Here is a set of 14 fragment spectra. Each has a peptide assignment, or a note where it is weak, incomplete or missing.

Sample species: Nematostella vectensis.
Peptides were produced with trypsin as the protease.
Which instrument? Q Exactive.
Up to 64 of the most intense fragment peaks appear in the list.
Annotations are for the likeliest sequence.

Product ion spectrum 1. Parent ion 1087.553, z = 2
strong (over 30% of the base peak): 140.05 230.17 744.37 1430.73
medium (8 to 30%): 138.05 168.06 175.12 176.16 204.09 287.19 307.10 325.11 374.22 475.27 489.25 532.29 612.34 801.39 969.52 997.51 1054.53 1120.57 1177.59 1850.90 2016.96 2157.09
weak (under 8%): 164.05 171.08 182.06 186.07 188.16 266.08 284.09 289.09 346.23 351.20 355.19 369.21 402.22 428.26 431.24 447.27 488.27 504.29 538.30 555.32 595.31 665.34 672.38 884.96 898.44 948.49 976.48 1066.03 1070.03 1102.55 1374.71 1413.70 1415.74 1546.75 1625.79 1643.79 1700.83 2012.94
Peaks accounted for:
- y(1), 175.12
- y(5), 555.32
- y(6), 612.34
- y(11), 1120.57
- y(12), 1177.59
- y(15), 1430.73
- b(1), 287.19
- b(2), 374.22
- b(3), 475.27
- b(4), 532.29
- b(6), 744.37
- b(7), 801.39
- b(8), 898.44
- b(9), 997.51
- b(10), 1054.53
- y(5)-NH3, 538.30
- y(6)-NH3, 595.31
- y(15)-NH3, 1413.70
- y(17)-NH3, 1625.79
- a(2), 346.23
- a(3), 447.27
- a(4), 504.29
- a(9), 969.52
- int(GP[Oxidation]), 171.08
- cleaved tag, 230.17
Peptide call: [TMT6plex]-GSTGPDGPVGP[Oxidation]P[Oxidation]GPQGPP[Oxidation]GLR (prob. 35%) / [TMT6plex]-GSTGPDGPVGPP[Oxidation]GP[Oxidation]QGPP[Oxidation]GLR (prob. 35%)
The peaks do not settle the modification site.

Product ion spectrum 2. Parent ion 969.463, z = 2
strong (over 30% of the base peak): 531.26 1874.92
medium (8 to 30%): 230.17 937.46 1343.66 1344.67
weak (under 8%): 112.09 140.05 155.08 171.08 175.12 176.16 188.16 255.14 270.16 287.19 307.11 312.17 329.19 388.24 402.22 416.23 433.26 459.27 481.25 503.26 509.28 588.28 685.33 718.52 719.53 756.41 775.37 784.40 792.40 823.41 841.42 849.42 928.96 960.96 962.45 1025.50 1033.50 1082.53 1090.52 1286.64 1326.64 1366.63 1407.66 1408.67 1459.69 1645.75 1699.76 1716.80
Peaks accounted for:
- y(1), 175.12
- y(3), 329.19
- y(15), 1407.66
- b(1), 287.19
- b(2), 416.23
- b(3), 531.26
- b(4), 588.28
- b(5), 685.33
- b(6), 784.40
- b(7), 841.42
- b(9), 1025.50
- b(10), 1082.53
- y(2)-NH3, 255.14
- y(3)-NH3, 312.17
- y(5)-CH4SO, 509.28
- y(8)-CH4SO, 792.40
- y(9)-CH4SO, 849.42
- y(11)-CH4SO, 1033.50
- y(12)-CH4SO, 1090.52
- y(14)-CH4SO, 1286.64
- y(15)-CH4SO, 1343.66
- b(7)-H2O, 823.41
- a(2), 388.24
- a(3), 503.26
- a(6), 756.41
- precursor-CH4SO^2, 937.46
- imm R-NH3, 112.09
- cleaved tag, 230.17
Peptide call: [TMT6plex]-GEDGPVGPSGP[Oxidation]P[Oxidation]GPM[Oxidation]GPR (prob. 30%) / [TMT6plex]-GEDGPVGPSGPP[Oxidation]GP[Oxidation]M[Oxidation]GPR (prob. 25%) / [TMT6plex]-GEDGPVGPSGP[Oxidation]P[Oxidation]GP[Oxidation]MGPR (prob. 15%)
The peaks do not settle the modification site.

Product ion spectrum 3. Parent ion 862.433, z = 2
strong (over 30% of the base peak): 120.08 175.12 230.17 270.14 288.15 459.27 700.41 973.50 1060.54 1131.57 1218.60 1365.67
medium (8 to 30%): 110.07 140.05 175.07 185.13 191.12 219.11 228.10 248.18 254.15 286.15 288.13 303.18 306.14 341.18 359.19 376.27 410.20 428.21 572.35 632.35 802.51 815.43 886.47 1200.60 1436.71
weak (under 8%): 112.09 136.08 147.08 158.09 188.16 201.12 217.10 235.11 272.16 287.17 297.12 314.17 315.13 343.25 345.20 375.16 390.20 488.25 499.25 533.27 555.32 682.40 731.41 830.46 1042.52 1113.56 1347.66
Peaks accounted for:
- y(1), 175.12
- y(2), 303.18
- y(4), 459.27
- y(5), 572.35
- y(6), 700.41
- y(7), 815.43
- y(8), 886.47
- y(9), 973.50
- y(10), 1060.54
- y(11), 1131.57
- y(12), 1218.60
- y(13), 1365.67
- y(14), 1436.71
- b(2), 175.07
- b(3), 288.15
- b(4), 359.19
- y(1)-NH3, 158.09
- y(2)-NH3, 286.15
- y(5)-NH3, 555.32
- y(10)-H2O, 1042.52
- y(11)-H2O, 1113.56
- y(12)-H2O, 1200.60
- y(13)-H2O, 1347.66
- b(3)-H2O, 270.14
- b(4)-H2O, 341.18
- b(5)-H2O, 488.25
- a(2), 147.08
- int(LA), 185.13
- int(AF-CO), 191.12
- int(SL), 201.12
- int(FS-H2O), 217.10
- int(AF), 219.11
- int(FS), 235.11
- int(SLA-H2O), 254.15
- int(SLA), 272.16
- int(AFS-H2O), 288.13
- int(AFS), 306.14
- int(ADQ), 315.13
- int(ADQL), 428.21
- imm R-NH3, 112.09
- imm F, 120.08
Peptide call: SSLAFSASSADQLGVQR (prob. 99%)
Elemental formula: C72H118N22O27; Monoisotopic mass: 1722.8537 Da; Explained intensity: 80%; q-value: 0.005; Source protein: Uncharacterized protein (NEMVEDRAFT_v1g207976, A7S7G8); Location: 272-288

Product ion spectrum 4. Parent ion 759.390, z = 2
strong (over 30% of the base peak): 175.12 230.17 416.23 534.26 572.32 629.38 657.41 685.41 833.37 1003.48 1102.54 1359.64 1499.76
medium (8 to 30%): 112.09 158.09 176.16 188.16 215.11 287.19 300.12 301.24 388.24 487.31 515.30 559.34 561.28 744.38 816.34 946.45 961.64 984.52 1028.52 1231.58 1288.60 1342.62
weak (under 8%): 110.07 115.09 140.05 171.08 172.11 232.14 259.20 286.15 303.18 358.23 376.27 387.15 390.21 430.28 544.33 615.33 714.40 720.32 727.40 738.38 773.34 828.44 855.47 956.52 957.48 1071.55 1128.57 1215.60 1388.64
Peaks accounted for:
- y(1), 175.12
- y(2), 232.14
- y(3), 303.18
- y(4), 390.21
- y(6), 534.26
- y(8), 720.32
- y(9), 833.37
- y(10), 946.45
- y(11), 1003.48
- y(12), 1102.54
- y(13), 1231.58
- b(1), 287.19
- b(2), 416.23
- b(3), 515.30
- b(4), 572.32
- b(5), 685.41
- b(7), 855.47
- b(8), 984.52
- b(9), 1071.55
- b(10), 1128.57
- b(11), 1215.60
- y(1)-NH3, 158.09
- y(2)-NH3, 215.11
- y(3)-NH3, 286.15
- y(9)-NH3, 816.34
- a(1), 259.20
- a(2), 388.24
- a(3), 487.31
- a(4), 544.33
- a(5), 657.41
- a(8), 956.52
- int(P[Oxidation]G), 171.08
- int(P[Oxidation]GE), 300.12
- int(P[Oxidation]GES), 387.15
- imm R-NH3, 112.09
- cleaved tag, 230.17
Peptide call: [TMT6plex]-GEVGLP[Oxidation]GESGSAGR (prob. 90%)
Elemental formula: C59[13C]4H105N18[15N]O24; Monoisotopic mass: 1516.7684 Da; Explained intensity: 70%; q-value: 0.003; Source protein: Uncharacterized protein (NEMVEDRAFT_v1g204742, A7S046); Location: 177-190

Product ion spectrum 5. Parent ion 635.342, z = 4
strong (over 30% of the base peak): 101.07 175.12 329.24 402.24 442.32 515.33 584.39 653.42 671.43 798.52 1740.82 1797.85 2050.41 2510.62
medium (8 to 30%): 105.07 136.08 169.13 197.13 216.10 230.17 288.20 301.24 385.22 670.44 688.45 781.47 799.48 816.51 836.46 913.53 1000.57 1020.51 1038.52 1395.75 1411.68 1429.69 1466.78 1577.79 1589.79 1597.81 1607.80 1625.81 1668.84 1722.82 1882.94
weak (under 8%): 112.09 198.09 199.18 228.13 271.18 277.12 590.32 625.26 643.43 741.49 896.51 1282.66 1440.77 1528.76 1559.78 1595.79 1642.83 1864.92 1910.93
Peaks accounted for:
- y(1), 175.12
- y(2), 288.20
- y(3), 402.24
- y(4), 515.33
- y(6), 741.49
- y(7), 798.52
- y(9), 1000.57
- y(12), 1429.69
- y(13), 1528.76
- b(1), 329.24
- b(2), 442.32
- b(4), 584.39
- b(5), 671.43
- b(6), 799.48
- b(7), 913.53
- b(13), 1625.81
- b(14), 1740.82
- b(15), 1797.85
- b(16), 1910.93
- y(2)-NH3, 271.18
- y(3)-NH3, 385.22
- y(12)-H2O, 1411.68
- b(5)-H2O, 653.42
- b(6)-H2O, 781.47
- b(14)-H2O, 1722.82
- a(1), 301.24
- a(5), 643.43
- a(13), 1597.81
- a(16), 1882.94
- int(PV-CO), 169.13
- int(PV), 197.13
- int(SQ-H2O), 198.09
- int(SQ), 216.10
- int(LN), 228.13
- imm Q, 101.07
- imm R-NH3, 112.09
- imm Y, 136.08
- cleaved tag, 230.17
Peptide call: [TMT6plex]-VIAASQNPVYLDSDGLLLNLR and a calcium ion in place of two protons (+37.947 Da), position not fixed by the fragments (prob. 90%)
Source protein: Prohibitin (NEMVEDRAFT_v1g242223, A7S1L7); Location: 262-282

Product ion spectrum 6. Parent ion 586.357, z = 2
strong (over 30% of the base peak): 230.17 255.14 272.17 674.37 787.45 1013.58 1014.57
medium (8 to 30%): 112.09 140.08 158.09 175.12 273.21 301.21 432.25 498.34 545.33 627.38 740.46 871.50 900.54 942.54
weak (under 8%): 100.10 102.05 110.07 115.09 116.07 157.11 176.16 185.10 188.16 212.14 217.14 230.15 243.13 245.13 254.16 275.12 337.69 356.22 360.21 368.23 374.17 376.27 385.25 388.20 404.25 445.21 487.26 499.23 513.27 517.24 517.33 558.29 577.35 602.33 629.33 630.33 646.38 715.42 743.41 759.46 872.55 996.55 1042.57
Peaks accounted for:
- y(1), 175.12
- y(2), 272.17
- y(3), 385.25
- y(4), 498.34
- y(5), 627.38
- y(6), 740.46
- y(7), 871.50
- b(1), 301.21
- b(2), 432.25
- b(3), 545.33
- b(4), 674.37
- b(5), 787.45
- b(6), 900.54
- y(1)-H2O, 157.11
- y(1)-NH3, 158.09
- y(2)-H2O, 254.16
- y(2)-NH3, 255.14
- y(3)-NH3, 368.23
- a(1), 273.21
- a(2), 404.25
- a(3), 517.33
- a(4), 646.38
- a(5), 759.46
- a(6), 872.55
- precursor-H2O^2, 577.35
- int(MI-CO), 217.14
- int(IE), 243.13
- int(MI), 245.13
- int(IEL), 356.22
- int(MIE), 374.17
- int(MIEL), 487.26
- imm E, 102.05
- imm R-NH3, 112.09
- cleaved tag, 230.17
Peptide call: [TMT6plex]-AMIELIPR (prob. 99%)
Elemental formula: C50[13C]4H95N12[15N]O13S; Monoisotopic mass: 1170.6998 Da; Explained intensity: 70%; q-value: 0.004; Source protein: VWFA domain-containing protein (NEMVEDRAFT_v1g207953, A7S7E3); Location: 3016-3023

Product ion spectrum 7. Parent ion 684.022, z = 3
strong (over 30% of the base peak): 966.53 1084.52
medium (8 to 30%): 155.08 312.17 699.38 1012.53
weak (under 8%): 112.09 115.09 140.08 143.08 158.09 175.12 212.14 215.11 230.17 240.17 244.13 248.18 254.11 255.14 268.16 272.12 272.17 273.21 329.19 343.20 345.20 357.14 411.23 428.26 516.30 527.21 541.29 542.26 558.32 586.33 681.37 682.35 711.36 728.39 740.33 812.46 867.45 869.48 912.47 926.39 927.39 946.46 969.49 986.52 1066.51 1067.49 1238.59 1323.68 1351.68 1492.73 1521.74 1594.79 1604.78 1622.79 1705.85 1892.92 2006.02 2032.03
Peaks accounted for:
- y(1), 175.12
- y(2), 272.17
- y(3), 329.19
- y(4), 428.26
- y(6), 586.33
- y(7), 699.38
- y(8), 812.46
- y(9), 869.48
- y(10), 966.53
- y(16), 1492.73
- y(18), 1705.85
- b(1), 345.20
- b(3), 558.32
- b(5), 728.39
- b(7), 912.47
- b(8), 969.49
- b(9), 1084.52
- b(11), 1238.59
- b(12), 1351.68
- b(14), 1521.74
- b(15), 1622.79
- y(1)-NH3, 158.09
- y(2)-NH3, 255.14
- y(3)-NH3, 312.17
- y(4)-NH3, 411.23
- y(7)-H2O, 681.37
- y(7)-NH3, 682.35
- b(5)-NH3, 711.36
- b(9)-H2O, 1066.51
- b(9)-NH3, 1067.49
- b(15)-H2O, 1604.78
- a(12), 1323.68
- a(15), 1594.79
- int(GP), 155.08
- int(P[Oxidation]GT-H2O), 254.11
- int(PGL), 268.16
- int(P[Oxidation]GT), 272.12
- int(PSGD), 357.14
- int(P[Oxidation]GPSGD), 527.21
- imm R-NH3, 112.09
- cleaved tag, 230.17
Peptide call: [TMT6plex]-DGRP[Oxidation]GPSGDPGLP[Oxidation]GTVGPR (prob. 75%)

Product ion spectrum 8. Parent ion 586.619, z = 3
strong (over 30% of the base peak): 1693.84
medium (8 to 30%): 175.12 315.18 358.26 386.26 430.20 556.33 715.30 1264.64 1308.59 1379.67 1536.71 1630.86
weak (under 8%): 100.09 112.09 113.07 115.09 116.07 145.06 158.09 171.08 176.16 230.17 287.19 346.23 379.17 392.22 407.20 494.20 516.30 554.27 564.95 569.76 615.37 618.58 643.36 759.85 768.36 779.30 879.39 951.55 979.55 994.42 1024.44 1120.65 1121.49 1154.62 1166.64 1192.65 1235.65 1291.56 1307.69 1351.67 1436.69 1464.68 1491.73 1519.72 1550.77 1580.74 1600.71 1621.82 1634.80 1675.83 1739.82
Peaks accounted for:
- y(1), 175.12
- y(3), 379.17
- y(4), 494.20
- y(7), 779.30
- b(1), 287.19
- b(2), 386.26
- b(4), 556.33
- b(8), 979.55
- b(11), 1264.64
- b(12), 1379.67
- b(13), 1436.69
- y(1)-NH3, 158.09
- y(3)-CH4SO, 315.18
- y(4)-CH4SO, 430.20
- y(7)-CH4SO, 715.30
- y(13)-CH4SO, 1308.59
- b(14)-CH4SO, 1519.72
- a(2), 358.26
- a(8), 951.55
- a(12), 1351.67
- imm R-NH3, 112.09
- cleaved tag, 230.17
Peptide call: [TMT6plex]-GVP[Oxidation]GPP[Oxidation]GRP[Oxidation]GDDGM[Oxidation]R (prob. 70%)

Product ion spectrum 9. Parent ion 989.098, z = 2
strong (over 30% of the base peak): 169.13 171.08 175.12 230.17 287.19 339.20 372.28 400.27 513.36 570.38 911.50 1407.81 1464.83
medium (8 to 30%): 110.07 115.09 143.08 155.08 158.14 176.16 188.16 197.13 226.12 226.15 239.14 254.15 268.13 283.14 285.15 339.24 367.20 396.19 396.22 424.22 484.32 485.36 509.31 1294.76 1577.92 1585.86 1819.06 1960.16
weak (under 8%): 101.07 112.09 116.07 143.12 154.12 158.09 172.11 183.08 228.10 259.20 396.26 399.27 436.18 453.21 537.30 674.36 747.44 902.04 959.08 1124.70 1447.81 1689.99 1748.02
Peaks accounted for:
- y(1), 175.12
- y(4), 484.32
- y(8), 1124.70
- y(10), 1294.76
- y(11), 1407.81
- y(12), 1464.83
- y(13), 1577.92
- b(1), 287.19
- b(2), 400.27
- b(3), 513.36
- b(4), 570.38
- b(11)^2, 747.44
- b(13), 1689.99
- b(14)^2, 902.04
- y(1)-NH3, 158.09
- y(12)-NH3, 1447.81
- a(1), 259.20
- a(2), 372.28
- a(3), 485.36
- int(GP[Oxidation]-CO), 143.08
- int(PV-CO), 169.13
- int(GP[Oxidation]), 171.08
- int(PV), 197.13
- imm R-NH3, 112.09
- cleaved tag, 230.17
Peptide call: [TMT6plex]-GLIGP[Oxidation]P[Oxidation]GP[Oxidation]P[Oxidation]GK[TMT6plex]PVIR (prob. 75%)

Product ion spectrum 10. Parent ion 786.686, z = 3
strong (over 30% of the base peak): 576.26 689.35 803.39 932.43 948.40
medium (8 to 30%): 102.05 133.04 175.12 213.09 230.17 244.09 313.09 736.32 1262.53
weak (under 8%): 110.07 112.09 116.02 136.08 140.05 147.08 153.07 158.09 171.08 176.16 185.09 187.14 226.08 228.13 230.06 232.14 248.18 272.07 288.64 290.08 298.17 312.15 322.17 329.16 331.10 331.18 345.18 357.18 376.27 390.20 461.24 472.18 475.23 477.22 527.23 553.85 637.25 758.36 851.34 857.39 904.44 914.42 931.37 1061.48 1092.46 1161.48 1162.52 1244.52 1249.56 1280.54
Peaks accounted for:
- y(1), 175.12
- y(2), 232.14
- y(4), 477.22
- y(5), 637.25
- y(6), 736.32
- y(7), 851.34
- b(1), 390.20
- b(2), 461.24
- b(3), 576.26
- b(4), 689.35
- b(5), 803.39
- b(6), 932.43
- b(7), 1092.46
- b(9), 1280.54
- y(1)-NH3, 158.09
- y(3)-NH3, 329.16
- b(6)-H2O, 914.42
- b(8)-H2O, 1161.48
- b(9)-H2O, 1262.53
- a(6), 904.44
- int(NE-H2O), 226.08
- int(IN), 228.13
- int(NE), 244.09
- int(EC[Carbamidomethyl]-H2O), 272.07
- int(EC[Carbamidomethyl]), 290.08
- int(INE), 357.18
- imm E, 102.05
- imm R-NH3, 112.09
- imm C(cam), 133.04
- cleaved tag, 230.17
Peptide call: [TMT6plex]-C[Carbamidomethyl]ADINEC[Carbamidomethyl]STIP[Oxidation]DVC[Carbamidomethyl]MNGR via the M+1 peak (prob. 90%)
Elemental formula: C89[13C]4H154N27[15N]O35S4; Monoisotopic mass: 2356.0119 Da; Explained intensity: 60%

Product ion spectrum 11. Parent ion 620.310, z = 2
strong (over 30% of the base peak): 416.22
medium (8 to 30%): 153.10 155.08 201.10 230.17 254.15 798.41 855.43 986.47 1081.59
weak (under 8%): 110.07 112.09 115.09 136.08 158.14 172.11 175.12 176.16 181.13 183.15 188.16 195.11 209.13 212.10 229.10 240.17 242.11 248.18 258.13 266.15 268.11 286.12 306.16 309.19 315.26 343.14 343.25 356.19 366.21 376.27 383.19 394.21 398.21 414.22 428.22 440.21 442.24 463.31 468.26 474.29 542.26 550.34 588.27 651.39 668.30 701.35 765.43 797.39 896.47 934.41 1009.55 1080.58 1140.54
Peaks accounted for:
- y(1), 175.12
- y(4), 416.22
- y(6), 588.27
- y(7), 701.35
- y(8), 798.41
- y(9), 855.43
- y(9)^2, 428.22
- y(10), 986.47
- y(11)^2, 542.26
- y(12), 1140.54
- b(3), 254.15
- y(4)-H2O, 398.21
- int(GP), 155.08
- int(PM-CO), 201.10
- int(PM), 229.10
- int(PGS), 242.11
- int(GPM), 286.12
- int(GPMG), 343.14
- int(PIGD), 383.19
- imm R-NH3, 112.09
Peptide call: VGPMGPIGDPGSR (prob. 99%)
Elemental formula: C52H86N16O17S; Monoisotopic mass: 1238.6078 Da; Explained intensity: 64%; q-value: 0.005; Source protein: Uncharacterized protein (NEMVEDRAFT_v1g204742, A7S046); Location: 431-443

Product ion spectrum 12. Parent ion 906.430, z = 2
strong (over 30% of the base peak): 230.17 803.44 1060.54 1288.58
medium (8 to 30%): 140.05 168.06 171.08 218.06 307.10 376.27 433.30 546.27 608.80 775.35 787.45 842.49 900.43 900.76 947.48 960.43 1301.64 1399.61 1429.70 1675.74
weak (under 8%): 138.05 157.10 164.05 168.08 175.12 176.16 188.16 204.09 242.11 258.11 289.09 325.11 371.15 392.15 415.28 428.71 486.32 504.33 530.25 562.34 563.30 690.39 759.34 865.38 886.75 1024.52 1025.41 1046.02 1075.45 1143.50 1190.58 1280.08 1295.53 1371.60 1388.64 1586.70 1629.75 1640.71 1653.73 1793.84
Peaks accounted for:
- y(1), 376.27
- y(2), 504.33
- y(4), 690.39
- y(5), 787.45
- y(6), 947.48
- b(3), 546.27
- b(5), 865.38
- b(6), 1025.41
- y(2)-H2O, 486.32
- y(7)-NH3^2, 530.25
- cleaved tag, 230.17
Peptide call: [TMT6plex]-SNDW[Trp->Kynurenin]EC[Carbamidomethyl]PGEQK[TMT6plex] (prob. 40%)

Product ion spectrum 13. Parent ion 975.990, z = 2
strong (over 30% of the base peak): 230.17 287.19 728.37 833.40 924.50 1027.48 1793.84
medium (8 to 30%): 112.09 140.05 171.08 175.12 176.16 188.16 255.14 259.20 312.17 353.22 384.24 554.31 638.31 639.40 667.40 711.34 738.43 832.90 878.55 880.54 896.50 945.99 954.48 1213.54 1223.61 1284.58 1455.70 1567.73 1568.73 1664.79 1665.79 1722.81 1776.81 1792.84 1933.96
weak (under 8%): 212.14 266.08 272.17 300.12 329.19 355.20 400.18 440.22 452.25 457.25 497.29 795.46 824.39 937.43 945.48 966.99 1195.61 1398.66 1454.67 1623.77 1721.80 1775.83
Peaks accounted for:
- y(1), 175.12
- y(2), 272.17
- y(3), 329.19
- y(4), 457.25
- y(7), 728.37
- y(10), 1027.48
- y(12), 1213.54
- y(13), 1284.58
- y(15), 1454.67
- y(16), 1567.73
- y(17), 1664.79
- y(17)^2, 832.90
- b(1), 287.19
- b(2), 384.24
- b(3), 497.29
- b(4), 554.31
- b(5), 667.40
- b(6), 738.43
- b(7), 795.46
- b(8), 924.50
- b(11), 1223.61
- y(2)-NH3, 255.14
- y(3)-NH3, 312.17
- y(4)-NH3, 440.22
- y(7)-NH3, 711.34
- a(1), 259.20
- a(5), 639.40
- a(8), 896.50
- a(11), 1195.61
- precursor-H2O^2, 966.99
- int(P[Oxidation]G), 171.08
- int(GEP[Oxidation]), 300.12
- int(P[Oxidation]GLA), 355.20
- int(P[Oxidation]GTQ), 400.18
- int(PP[Oxidation]GLA), 452.25
- imm R-NH3, 112.09
- cleaved tag, 230.17
- y(16) isotope, 1568.73
Peptide call: [TMT6plex]-GPP[Oxidation]GLAGEP[Oxidation]GEP[Oxidation]GTQGPR (prob. 75%)

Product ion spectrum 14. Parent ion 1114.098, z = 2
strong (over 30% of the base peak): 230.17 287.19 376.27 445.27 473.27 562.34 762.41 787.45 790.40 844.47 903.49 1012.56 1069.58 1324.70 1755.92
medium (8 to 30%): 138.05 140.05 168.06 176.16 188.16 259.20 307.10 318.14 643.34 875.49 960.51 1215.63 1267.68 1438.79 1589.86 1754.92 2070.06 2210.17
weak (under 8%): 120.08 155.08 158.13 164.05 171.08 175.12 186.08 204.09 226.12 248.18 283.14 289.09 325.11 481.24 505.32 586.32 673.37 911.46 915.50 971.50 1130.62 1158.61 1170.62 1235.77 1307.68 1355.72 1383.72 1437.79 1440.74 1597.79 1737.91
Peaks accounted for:
- y(1), 376.27
- y(2), 505.32
- y(3), 562.34
- y(5), 787.45
- y(6), 844.47
- y(7), 915.50
- y(8), 1012.56
- y(9), 1069.58
- y(10), 1170.62
- y(11), 1267.68
- y(12), 1324.70
- y(13), 1437.79
- y(16), 1754.92
- b(1), 287.19
- b(2), 473.27
- b(3), 586.32
- b(4), 643.34
- b(5), 790.40
- b(6), 903.49
- b(7), 960.51
- b(9), 1158.61
- b(10), 1215.63
- b(12), 1383.72
- b(13), 1440.74
- y(4)-NH3, 673.37
- y(12)-NH3, 1307.68
- a(1), 259.20
- a(2), 445.27
- a(5), 762.41
- a(6), 875.49
- a(9), 1130.62
- a(12), 1355.72
- int(GP), 155.08
- int(P[Oxidation]G), 171.08
- int(PQ), 226.12
- int(GPQ), 283.14
- int(P[Oxidation]GF), 318.14
- int(PTGPAG), 481.24
- imm F, 120.08
- cleaved tag, 230.17
Peptide call: [TMT6plex]-GWP[Oxidation]GFIGPTGPAGPQGEK[TMT6plex] (prob. 90%)
Elemental formula: C97[13C]8H157N23[15N]2O28; Monoisotopic mass: 2226.1839 Da; Explained intensity: 81%; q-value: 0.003